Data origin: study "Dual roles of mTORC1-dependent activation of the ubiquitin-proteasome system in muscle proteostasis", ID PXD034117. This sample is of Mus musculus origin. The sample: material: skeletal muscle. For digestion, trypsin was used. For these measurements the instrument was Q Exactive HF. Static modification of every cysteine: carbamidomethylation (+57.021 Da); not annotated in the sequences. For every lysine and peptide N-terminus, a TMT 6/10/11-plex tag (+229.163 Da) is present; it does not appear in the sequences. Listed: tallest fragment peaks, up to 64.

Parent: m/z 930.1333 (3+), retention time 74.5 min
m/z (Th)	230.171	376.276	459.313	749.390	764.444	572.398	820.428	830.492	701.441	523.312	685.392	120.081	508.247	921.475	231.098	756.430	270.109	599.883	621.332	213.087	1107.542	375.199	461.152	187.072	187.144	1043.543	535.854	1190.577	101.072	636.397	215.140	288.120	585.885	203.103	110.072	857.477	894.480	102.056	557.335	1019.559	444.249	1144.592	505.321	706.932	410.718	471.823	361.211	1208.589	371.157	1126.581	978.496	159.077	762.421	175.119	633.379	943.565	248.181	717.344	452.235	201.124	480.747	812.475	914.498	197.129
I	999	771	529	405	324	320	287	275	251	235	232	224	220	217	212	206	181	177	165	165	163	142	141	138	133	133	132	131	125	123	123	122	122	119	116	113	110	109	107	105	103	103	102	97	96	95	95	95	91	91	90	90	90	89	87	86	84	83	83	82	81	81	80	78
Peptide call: MM[+15.9949]LQATGETITEDDIEELM[+15.9949]K
Confidence: 95%
Formula: C111[13C]8H200N24[15N]2O43S3
Monoisotopic mass: 2787.3634 Da
Precursor mass error: +5.3 ppm
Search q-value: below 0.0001
Source protein: Troponin C, slow skeletal and cardiac muscles (Tnnc1, P19123)
Organism: Mus musculus
Order taken from the database: I10-I15
Peak identities:
| m/z | ion |
|---|---|
| 101.072 | Q immonium |
| 102.056 | E immonium |
| 230.171 | intact tag |
| 270.109 | int. TGE-H2O |
| 288.120 | int. TGE |
| 361.211 | b1+ |
| 376.276 | y1+ |
| 444.249 | b2-CH4SO+ |
| 459.313 | y2-CH4SO+ |
| 461.152 | int. TEDD |
| 508.247 | b2+ |
| 523.312 | y2+ |
| 557.335 | b3-CH4SO+ |
| 572.398 | y3-CH4SO+ |
| 621.332 | b3+ |
| 636.397 | y3+ |
| 685.392 | b4-CH4SO+ |
| 701.441 | y4-CH4SO+ |
| 749.390 | b4+ |
| 756.430 | b5-CH4SO+ |
| 820.428 | b5+ |
| 857.477 | b6-CH4SO+ |
| 894.480 | y5+ |
| 914.498 | b7-CH4SO+ |
| 921.475 | b6+ |
| 943.565 | y6-CH4SO+ |
| 978.496 | b7+ |
| 1043.543 | b8-CH4SO+ |
| 1107.542 | b8+ |
| 1144.592 | b9-CH4SO+ |
| 1190.577 | b9-H2O+ |
| 1208.589 | b9+ |